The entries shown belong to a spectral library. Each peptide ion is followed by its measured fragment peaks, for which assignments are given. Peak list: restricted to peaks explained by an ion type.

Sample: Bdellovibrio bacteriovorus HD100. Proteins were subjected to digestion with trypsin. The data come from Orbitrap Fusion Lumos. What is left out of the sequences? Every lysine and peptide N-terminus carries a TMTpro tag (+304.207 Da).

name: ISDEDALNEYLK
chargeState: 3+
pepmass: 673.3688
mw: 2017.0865
ions:
  - [136.0753, 121, "Imm-Y"]
  - [216.0975, 46, "internal-NE-CO"]
  - [226.0818, 82, "internal-NE-H2O"]
  - [227.0654, 26, "internal-DE-H2O"]
  - [228.1335, 65, "internal-LN"]
  - [244.0921, 151, "internal-NE"]
  - [245.0764, 54, "internal-DE"]
  - [305.2138, 74, "intact tag"]
  - [357.1762, 22, "internal-LNE"]
  - [360.1040, 34, "internal-DED"]
  - [390.3028, 42, "a1"]
  - [407.1549, 49, "internal-NEY"]
  - [418.2975, 297, "b1"]
  - [447.1345, 61, "internal-SDED"]
  - [451.3191, 999, "y1"]
  - [505.3295, 116, "b2"]
  - [546.3921, 15, "y2-H2O"]
  - [564.4028, 727, "y2"]
  - [602.3457, 16, "b3-H2O"]
  - [620.3561, 239, "b3"]
  - [721.3998, 17, "a4"]
  - [727.4658, 318, "y3"]
  - [749.3975, 147, "b4"]
  - [838.5019, 28, "y4-H2O"]
  - [846.4124, 36, "b5-H2O"]
  - [856.5074, 79, "y4"]
  - [864.4249, 697, "b5"]
  - [907.4641, 54, "a6"]
  - [917.4468, 40, "b6-H2O"]
  - [935.4614, 881, "b6"]
  - [953.5247, 26, "y5-NH3"]
  - [970.5504, 87, "y5"]
  - [1020.5499, 27, "a7"]
  - [1021.5531, 29, "a7 iso1"]
  - [1030.5337, 16, "b7-H2O"]
  - [1048.5443, 179, "b7"]
  - [1162.5844, 39, "b8"]
  - [1291.6299, 34, "b9"]
How sure: 0.99

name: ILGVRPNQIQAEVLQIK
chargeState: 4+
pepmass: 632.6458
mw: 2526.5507
ions:
  - [200.1029, 13, "internal-QA"]
  - [201.0865, 26, "internal-AE"]
  - [214.1548, 15, "internal-QI-CO"]
  - [229.1176, 11, "internal-EV"]
  - [242.1494, 67, "internal-QI"]
  - [282.7055, 14, "y2^2"]
  - [300.1548, 14, "internal-AEV"]
  - [305.2141, 27, "intact tag"]
  - [329.1450, 23, "internal-QAE"]
  - [341.2176, 12, "internal-VLQ"]
  - [390.3042, 12, "a1"]
  - [418.2982, 57, "b1"]
  - [422.2898, 14, "b5^2"]
  - [451.3188, 573, "y1"]
  - [527.8369, 29, "b7^2"]
  - [564.4026, 356, "y2"]
  - [591.8658, 310, "b8^2"]
  - [648.4088, 241, "b9^2"]
  - [675.4359, 109, "y3-NH3"]
  - [692.4606, 141, "y3"]
  - [712.4370, 349, "b10^2"]
  - [747.9557, 238, "b11^2"]
  - [805.5464, 32, "y4"]
  - [812.4766, 999, "b12^2"]
  - [862.0104, 377, "b13^2"]
  - [918.5520, 50, "b14^2"]
  - [919.0490, 66, "b14^2 iso1"]
  - [982.5823, 20, "b15^2"]
  - [1295.8140, 11, "b9"]
How sure: 0.99

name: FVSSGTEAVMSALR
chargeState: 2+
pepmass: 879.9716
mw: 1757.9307
ions:
  - [175.1185, 333, "y1"]
  - [271.1752, 85, "y2-NH3"]
  - [288.2009, 69, "y2"]
  - [305.2141, 294, "intact tag"]
  - [342.2105, 59, "y3-NH3"]
  - [359.2390, 67, "y3"]
  - [424.2871, 373, "a1"]
  - [429.2437, 67, "y4-NH3"]
  - [446.2701, 83, "y4"]
  - [452.2821, 999, "b1"]
  - [523.3548, 114, "a2"]
  - [551.3502, 403, "b2"]
  - [577.3076, 101, "y5"]
  - [638.3825, 151, "b3"]
  - [725.4175, 63, "b4"]
  - [747.4167, 338, "y7"]
  - [782.4337, 79, "b5"]
  - [858.4536, 78, "y8-H2O"]
  - [883.4835, 58, "b6"]
  - [1012.5225, 110, "b7"]
  - [1034.5261, 111, "y10"]
  - [1035.5298, 140, "y10 iso1"]
  - [1083.5618, 200, "b8"]
  - [1084.5620, 219, "b8 iso1"]
  - [1121.5579, 156, "y11"]
  - [1122.5642, 211, "y11 iso1"]
  - [1182.6288, 108, "b9"]
  - [1183.6244, 144, "b9 iso1"]
  - [1208.5895, 403, "y12"]
  - [1307.6584, 304, "y13"]
How sure: 0.99